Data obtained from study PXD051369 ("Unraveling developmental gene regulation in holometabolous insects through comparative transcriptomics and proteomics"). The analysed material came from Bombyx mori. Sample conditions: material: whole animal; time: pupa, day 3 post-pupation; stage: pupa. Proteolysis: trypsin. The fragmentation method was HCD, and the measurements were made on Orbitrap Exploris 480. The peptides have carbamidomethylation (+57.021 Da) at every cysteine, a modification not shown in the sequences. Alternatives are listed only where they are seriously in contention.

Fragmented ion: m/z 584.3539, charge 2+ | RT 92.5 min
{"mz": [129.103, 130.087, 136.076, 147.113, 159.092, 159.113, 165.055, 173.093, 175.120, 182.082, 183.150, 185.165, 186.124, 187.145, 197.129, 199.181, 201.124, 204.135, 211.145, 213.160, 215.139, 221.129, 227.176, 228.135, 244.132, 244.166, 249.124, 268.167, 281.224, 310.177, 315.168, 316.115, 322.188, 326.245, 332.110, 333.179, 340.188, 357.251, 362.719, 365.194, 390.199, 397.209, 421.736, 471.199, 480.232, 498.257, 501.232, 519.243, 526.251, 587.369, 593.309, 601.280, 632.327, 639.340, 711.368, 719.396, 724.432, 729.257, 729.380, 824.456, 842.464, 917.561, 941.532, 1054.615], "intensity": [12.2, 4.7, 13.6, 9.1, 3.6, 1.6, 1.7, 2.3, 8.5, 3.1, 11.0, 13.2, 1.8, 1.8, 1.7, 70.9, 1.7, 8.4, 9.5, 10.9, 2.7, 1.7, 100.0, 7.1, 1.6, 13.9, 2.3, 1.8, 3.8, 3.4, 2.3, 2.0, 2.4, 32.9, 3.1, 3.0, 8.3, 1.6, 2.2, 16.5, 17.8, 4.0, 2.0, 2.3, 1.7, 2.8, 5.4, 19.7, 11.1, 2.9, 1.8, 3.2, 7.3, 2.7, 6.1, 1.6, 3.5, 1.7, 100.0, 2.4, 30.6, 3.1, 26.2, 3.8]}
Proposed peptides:
#1 LLVLPIEGEGK	99%
Modified residues: none | Calculated monoisotopic mass: 1166.6911 Da | Error: +1.9 ppm | Share of listed intensity explained: 83% | Bond coverage: 10 of 10 | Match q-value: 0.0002 | Source protein: Juvenile hormone binding protein (an0128, Q402D8) | Protein positions: 120-130 | Order not shown by the fragments: none
Assignments: 147.11 (y_1) | 204.14 (y_2) | 333.18 (y_3) | 390.20 (y_4) | 519.24 (y_5) | 632.33 (y_6) | 729.38 (y_7) | 365.19 (y_7++) | 842.46 (y_8) | 421.74 (y_8++) | 941.53 (y_9) | 1054.62 (y_10) | 227.18 (b_2) | 326.25 (b_3) | 129.10 (y_1-H2O) | 130.09 (y_1-NH3) | 186.12 (y_2-H2O) | 315.17 (y_3-H2O) | 501.23 (y_5-H2O) | 711.37 (y_7-H2O) | 824.46 (y_8-H2O) | 199.18 (a_2) | 183.15 (internal-LP-CO) | 185.17 (internal-LV-CO) | 211.15 (internal-LP) | 213.16 (internal-LV) | 316.12 (internal-EGE) | 340.19 (internal-PIE) | 397.21 (internal-PIEG) | 526.25 (internal-PIEGE)